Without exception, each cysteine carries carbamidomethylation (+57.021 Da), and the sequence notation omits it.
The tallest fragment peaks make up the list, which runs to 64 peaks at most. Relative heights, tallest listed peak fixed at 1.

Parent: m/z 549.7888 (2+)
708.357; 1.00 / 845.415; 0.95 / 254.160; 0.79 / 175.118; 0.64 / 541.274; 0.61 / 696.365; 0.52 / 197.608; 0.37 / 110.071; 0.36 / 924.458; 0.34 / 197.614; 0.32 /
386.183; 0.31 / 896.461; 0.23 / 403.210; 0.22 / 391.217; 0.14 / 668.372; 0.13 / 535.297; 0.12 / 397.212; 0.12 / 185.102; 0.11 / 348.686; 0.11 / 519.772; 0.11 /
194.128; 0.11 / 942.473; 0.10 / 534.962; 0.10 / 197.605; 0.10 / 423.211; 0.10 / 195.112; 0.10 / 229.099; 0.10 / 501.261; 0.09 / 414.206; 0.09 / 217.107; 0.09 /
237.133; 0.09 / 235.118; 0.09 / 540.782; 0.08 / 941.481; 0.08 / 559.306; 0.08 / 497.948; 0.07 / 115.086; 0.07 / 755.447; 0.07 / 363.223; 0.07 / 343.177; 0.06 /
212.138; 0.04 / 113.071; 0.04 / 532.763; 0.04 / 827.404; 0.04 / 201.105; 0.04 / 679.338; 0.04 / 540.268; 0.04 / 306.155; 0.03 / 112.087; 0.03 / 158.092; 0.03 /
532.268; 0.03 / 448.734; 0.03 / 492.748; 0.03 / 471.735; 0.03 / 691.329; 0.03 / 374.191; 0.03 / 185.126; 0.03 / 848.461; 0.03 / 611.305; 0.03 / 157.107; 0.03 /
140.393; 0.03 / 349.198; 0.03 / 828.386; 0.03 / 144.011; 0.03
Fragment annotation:
y1 +R 175.118
y2 +M 306.155
y3 +P 403.210
y4 +H 540.268
y5 +A 611.305
y6 +P 708.357
y7 +H 845.415
y7²⁺ 423.211
y8²⁺ +R 501.261
b2 +PR 254.160
b3 +H 391.217
b5 +PA 559.306
b6 +H 696.365
b6²⁺ 348.686
b7²⁺ +P 397.212
b8 +M 924.458
y1-H2O 157.107
y1-NH3 158.092
y3-NH3 386.183
y6-NH3 691.329
y7-NH3 828.386
y8-NH3²⁺ 492.748
b2-NH3 237.133
b3-NH3 374.191
b6-NH3 679.338
a3 363.223
a6 668.372
a8 896.461
p-H2O²⁺ 540.782
p-NH3²⁺ 541.274
int(PM-CO) 201.105
int(PM) 229.099
int(HP) 235.118
imm(H) 110.071
imm(R-NH3) 112.087
Putative peptide: PRHPAHPMR
Estimated confidence: very strong
Formula: C47H75N19O10S; Share of listed intensity explained: 75%; Bonds covered: 8 of 8; Source protein: Plectin (PLEC, Q15149); Residues: 933-941; Protein's organism: Homo sapiens; Order not shown by the fragments: none

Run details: Sample origin: Homo sapiens. Sample details: strain: HEK293; material: cells; method: SILAC labelling; fraction: 08. Proteolysis was carried out with trypsin. The technique used to fragment the peptides was HCD.